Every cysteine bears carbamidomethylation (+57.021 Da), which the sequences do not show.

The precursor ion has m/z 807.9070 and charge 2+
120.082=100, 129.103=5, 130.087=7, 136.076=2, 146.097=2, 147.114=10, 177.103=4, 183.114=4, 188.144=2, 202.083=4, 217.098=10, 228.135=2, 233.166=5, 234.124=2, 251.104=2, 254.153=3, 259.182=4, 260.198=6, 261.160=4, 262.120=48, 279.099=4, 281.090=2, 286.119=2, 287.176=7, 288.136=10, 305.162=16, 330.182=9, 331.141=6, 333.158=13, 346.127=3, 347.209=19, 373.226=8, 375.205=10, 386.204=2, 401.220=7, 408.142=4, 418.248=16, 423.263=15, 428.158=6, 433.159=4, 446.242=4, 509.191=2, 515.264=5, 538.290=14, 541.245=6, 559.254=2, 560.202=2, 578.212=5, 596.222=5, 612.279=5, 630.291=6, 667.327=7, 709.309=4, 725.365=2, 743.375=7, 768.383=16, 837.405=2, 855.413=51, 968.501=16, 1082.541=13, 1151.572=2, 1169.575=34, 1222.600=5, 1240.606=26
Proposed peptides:
* GGFLASNLSTEDYIK, 99%
Calculated monoisotopic mass: 1613.7937 Da
Intensity explained: 77%
Bonds covered: 12 of 14
Protein match: THO complex subunit 2 (THOC2, Q8NI27)
Location: 781-795
Species: Homo sapiens
Observed mass: 1613.799 Da
Stretches of unproven order: G1-F3
Peak labels: imm F 120.082 | y1-H2O+ 129.103 | y1-NH3+ 130.087 | imm Y 136.076 | y1+ 147.114 | internal SN 202.083 | internal NL 228.135 | internal FL-CO 233.166 | a3+ 234.124 | internal DY-CO 251.104 | y2+ 260.198 | internal FL 261.160 | b3+ 262.120 | internal DY 279.099 | internal TED 346.127 | a4+ 347.209 | b4+ 375.205 | internal LASN 386.204 | internal EDY 408.142 | a5+ 418.248 | y3+ 423.263 | internal STED 433.159 | b5+ 446.242 | internal TEDY 509.191 | b6-H2O+ 515.264 | y4+ 538.290 | b7-NH3+ 630.291 | y5+ 667.327 | b8-NH3+ 743.375 | y6+ 768.383 | y7-H2O+ 837.405 | y7+ 855.413 | y8+ 968.501 | y9+ 1082.541 | y10-H2O+ 1151.572 | y10+ 1169.575 | y11-H2O+ 1222.600 | y11+ 1240.606

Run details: Species: Homo sapiens. Fragmentation was carried out by HCD.